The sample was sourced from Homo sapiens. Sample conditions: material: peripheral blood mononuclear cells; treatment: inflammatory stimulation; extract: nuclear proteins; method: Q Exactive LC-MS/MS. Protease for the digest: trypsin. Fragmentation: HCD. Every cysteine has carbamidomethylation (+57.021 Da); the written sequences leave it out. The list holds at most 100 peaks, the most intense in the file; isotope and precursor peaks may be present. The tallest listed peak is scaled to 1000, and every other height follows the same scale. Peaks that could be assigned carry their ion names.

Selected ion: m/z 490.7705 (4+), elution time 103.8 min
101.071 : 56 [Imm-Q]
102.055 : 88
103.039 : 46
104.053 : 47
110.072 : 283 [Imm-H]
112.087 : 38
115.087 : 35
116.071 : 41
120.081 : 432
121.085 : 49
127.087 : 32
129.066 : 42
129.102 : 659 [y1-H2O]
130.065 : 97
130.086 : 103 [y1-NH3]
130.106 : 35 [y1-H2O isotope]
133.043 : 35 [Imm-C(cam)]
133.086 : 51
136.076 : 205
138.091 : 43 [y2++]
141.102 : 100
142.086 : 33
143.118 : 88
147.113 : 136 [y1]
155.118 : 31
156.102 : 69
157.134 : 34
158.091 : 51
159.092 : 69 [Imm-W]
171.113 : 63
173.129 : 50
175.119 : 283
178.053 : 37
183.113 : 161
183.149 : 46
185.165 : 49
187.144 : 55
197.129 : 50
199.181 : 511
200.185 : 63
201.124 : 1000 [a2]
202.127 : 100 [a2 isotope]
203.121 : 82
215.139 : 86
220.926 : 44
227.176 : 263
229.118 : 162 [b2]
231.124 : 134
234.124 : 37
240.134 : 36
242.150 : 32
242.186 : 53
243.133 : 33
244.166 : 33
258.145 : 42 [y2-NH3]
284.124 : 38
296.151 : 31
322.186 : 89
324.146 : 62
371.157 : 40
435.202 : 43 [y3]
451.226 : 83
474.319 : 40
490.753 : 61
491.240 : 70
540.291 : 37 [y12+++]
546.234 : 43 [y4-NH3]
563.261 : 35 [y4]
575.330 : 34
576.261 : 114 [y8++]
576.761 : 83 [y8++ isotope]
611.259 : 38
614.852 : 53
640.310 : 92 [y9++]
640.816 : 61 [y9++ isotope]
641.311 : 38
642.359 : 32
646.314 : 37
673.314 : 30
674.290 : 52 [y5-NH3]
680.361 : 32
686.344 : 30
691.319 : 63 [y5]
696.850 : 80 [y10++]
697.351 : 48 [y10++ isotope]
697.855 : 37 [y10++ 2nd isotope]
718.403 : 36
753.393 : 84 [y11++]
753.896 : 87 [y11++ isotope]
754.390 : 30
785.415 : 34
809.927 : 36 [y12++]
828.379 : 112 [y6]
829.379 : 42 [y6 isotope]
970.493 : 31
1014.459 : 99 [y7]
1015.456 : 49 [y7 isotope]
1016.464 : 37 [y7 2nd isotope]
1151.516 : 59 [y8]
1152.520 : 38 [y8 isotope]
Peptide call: DLILLIKHWHQQCQK
Est. probability: 0.99
Monoisotopic mass: 1959.0513 Da
Explained intensity: 47%
Bonds covered: 13 of 14
From protein: 2'-5'-oligoadenylate synthase 2 (OAS2, P29728)
Organism: Homo sapiens
Observed mass: 1959.053 Da